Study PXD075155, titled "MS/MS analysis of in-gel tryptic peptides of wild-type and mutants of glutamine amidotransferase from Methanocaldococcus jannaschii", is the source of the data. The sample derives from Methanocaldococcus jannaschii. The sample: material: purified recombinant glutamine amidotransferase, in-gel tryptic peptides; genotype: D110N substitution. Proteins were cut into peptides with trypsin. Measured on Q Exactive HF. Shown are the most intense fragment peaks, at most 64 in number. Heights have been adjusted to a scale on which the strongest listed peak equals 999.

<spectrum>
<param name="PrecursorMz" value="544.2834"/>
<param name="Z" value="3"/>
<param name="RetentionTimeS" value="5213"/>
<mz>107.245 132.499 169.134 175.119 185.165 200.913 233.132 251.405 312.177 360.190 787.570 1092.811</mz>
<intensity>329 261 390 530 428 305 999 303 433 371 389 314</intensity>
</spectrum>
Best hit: M(ox)IVILDNGGQYVHR, outside chance, 35%
Fragment matches: 175.119 -> y1; 233.132 -> a2; 312.177 -> y2; 360.190 -> b3